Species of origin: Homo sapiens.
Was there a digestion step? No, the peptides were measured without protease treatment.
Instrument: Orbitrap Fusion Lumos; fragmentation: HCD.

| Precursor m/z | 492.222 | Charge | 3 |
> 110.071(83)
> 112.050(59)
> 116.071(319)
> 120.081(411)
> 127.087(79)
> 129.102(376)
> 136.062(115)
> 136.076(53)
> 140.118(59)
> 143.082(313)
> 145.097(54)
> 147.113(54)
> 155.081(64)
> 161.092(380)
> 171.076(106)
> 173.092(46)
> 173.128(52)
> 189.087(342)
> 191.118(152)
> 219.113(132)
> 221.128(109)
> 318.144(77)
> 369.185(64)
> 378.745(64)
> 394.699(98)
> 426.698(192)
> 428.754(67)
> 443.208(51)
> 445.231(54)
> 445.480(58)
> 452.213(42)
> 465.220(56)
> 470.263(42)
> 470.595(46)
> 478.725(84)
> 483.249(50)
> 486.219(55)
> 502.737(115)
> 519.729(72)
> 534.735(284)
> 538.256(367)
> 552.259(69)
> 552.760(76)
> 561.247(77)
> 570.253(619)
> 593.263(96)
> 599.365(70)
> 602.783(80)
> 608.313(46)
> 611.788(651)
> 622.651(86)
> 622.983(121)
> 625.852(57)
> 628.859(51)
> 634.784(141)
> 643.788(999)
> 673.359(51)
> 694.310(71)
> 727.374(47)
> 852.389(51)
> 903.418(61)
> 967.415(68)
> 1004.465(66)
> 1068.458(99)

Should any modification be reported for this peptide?
Yes. To report: oxidation on M12.

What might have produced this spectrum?
STFATDDRKEGM[Oxidation]T
How sure: 99%
Runners-up: n/a

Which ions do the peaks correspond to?
369.19 y(6)++
852.39 y(7)
426.70 y(7)++
967.42 y(8)
1068.46 y(9)
534.74 y(9)++
570.25 y(10)++
643.79 y(11)++
694.31 y(12)++
189.09 b(2)
673.36 y(6)-CH4SO
394.70 y(7)-CH4SO++
903.42 y(8)-CH4SO
1004.47 y(9)-CH4SO
502.74 y(9)-CH4SO++
538.26 y(10)-CH4SO++
561.25 y(10)-H2O++
611.79 y(11)-CH4SO++
634.78 y(11)-H2O++
171.08 b(2)-H2O
318.14 b(3)-H2O
161.09 a(2)
486.22 precursor-H2O+++
145.10 int(AT-CO)
155.08 int(AT-H2O)
173.09 int(AT)
191.12 int(FA-CO)
219.11 int(FA)
120.08 imm F

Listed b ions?
b2.

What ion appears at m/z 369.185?
At m/z 369.185 the ion is y(6)++, which denotes the last 6 residues (RKEGMT), charge 2+.

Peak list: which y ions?
y6, y7, y8, y9, y10, y11 and y12.

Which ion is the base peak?
The peak at m/z 643.788 comes from y(11)++, that is, the last 11 residues (FATDDRKEGMT), charge 2+.